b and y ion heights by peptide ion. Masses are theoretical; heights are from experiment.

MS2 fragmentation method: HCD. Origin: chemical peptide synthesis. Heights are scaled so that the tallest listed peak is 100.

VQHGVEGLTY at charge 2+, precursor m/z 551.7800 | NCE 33
182.08	100	y1
228.13	6	b2
283.13	83	y2
354.18	2	b7++
365.19	22	b3
422.21	17	b4
461.24	8	b9++
521.28	28	b5
650.33	23	b6
707.35	52	b7
820.43	63	b8
921.48	16	b9

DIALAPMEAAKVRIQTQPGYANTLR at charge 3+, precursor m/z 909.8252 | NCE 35
175.12	26	y1
229.12	49	b2
288.20	4	y2
300.16	99	b3
413.24	20	b4
484.28	5	b5
737.39	1	y6
759.41	4	y13++
794.42	4	y7
808.95	6	y14++
872.99	6	y15++
891.47	13	y8
908.51	11	y16++
944.03	21	y17++
1008.55	12	y18++
1074.07	7	y19++
1120.57	2	y10
1122.60	100	y20++
1158.12	29	y21++
1214.66	8	y22++
1250.18	7	y23++

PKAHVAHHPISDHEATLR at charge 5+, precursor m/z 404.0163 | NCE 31
175.12	46	y1
217.63	10	b4++
226.15	12	b2
267.16	7	b5++
288.20	17	y2
297.19	5	b3
363.70	37	y6++
371.21	22	b7++
380.20	34	y10+++
389.25	51	y3
421.21	10	y7++
425.89	7	y11+++
430.89	12	b12+++
434.25	12	b4
439.74	20	b8++
460.29	100	y4
464.73	54	y8++
471.57	5	y12+++
476.58	2	b13+++
488.27	7	b9++
495.25	5	y13+++
521.27	34	y9++
528.27	5	y14+++
533.32	5	b5
569.80	44	y10++
573.96	2	y15+++
588.33	2	b11++
589.33	56	y5
604.36	7	b6
638.33	7	y11++
645.84	15	b12++
726.39	15	y6
741.42	17	b7
841.42	7	y7
878.47	2	b8
928.45	22	y8
1041.53	2	y9

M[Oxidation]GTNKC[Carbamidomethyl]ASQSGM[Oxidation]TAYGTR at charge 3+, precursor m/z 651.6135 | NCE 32
175.12	8	y1
205.06	31	b2
276.17	2	y2
306.11	6	b3
333.19	40	y3
354.64	7	b6++
390.16	10	b7++
408.19	3	y7++
420.15	3	b4
433.68	14	b8++
496.25	77	y4
497.71	8	b9++
541.22	8	b10++
544.25	2	y10++
548.25	3	b5
567.29	57	y5
569.73	7	b11++
643.25	9	b12++
668.34	100	y6
693.78	2	b13++
708.28	9	b6
767.34	4	y14++
779.32	25	b7
815.37	24	y7
824.36	6	y15++
866.35	24	b8
872.39	54	y8
874.89	3	y16++
903.40	3	y17++
959.43	78	y9
994.41	12	b9
1087.48	11	y10
1174.52	6	y11

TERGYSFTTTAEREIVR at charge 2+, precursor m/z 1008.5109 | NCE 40
175.12	100	y1
231.10	36	b2
274.19	14	y2
387.20	45	b3
387.27	38	y3
444.22	9	b4
471.72	7	b8++
516.31	47	y4
672.42	20	y5
694.32	11	b6
750.86	12	b13++
815.42	42	y14++
841.38	18	b7
871.92	14	b15++
893.47	12	y15++
921.46	26	b16++
942.43	19	b8
973.54	8	y8
1043.48	12	b9
1144.53	13	b10
1215.56	12	b11
1344.61	23	b12

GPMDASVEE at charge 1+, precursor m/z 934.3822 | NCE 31
155.08	21	b2
277.10	12	y2
286.12	21	b3
401.15	100	b4
472.19	43	b5
559.22	29	b6
658.29	21	b7
787.33	8	b8

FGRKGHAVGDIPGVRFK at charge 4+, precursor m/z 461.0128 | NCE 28
147.11	5	y1
342.19	9	b6++
342.51	5	b10+++
352.22	58	y6++
377.71	9	b7++
408.76	8	y7++
427.24	10	b8++
450.28	3	y3
455.75	3	b9++
494.78	3	y9++
513.27	100	b10++
516.62	3	b15+++
544.32	3	y10++
546.31	1	b5
549.35	3	y4
565.65	2	b16+++
569.81	42	b11++
579.84	2	y11++
606.37	25	y5
646.85	2	b13++
683.37	2	b6
703.42	28	y6

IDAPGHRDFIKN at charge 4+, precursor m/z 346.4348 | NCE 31
133.06	24	y1
229.12	7	b2
261.16	37	y2
300.16	3	b3
310.50	1	y7+++
361.86	100	y9+++
374.24	1	y3
396.72	3	y6++
465.25	18	y7++
493.76	46	y8++
521.31	4	y4
542.29	42	y9++
792.44	1	y6
929.50	1	y7
986.52	4	y8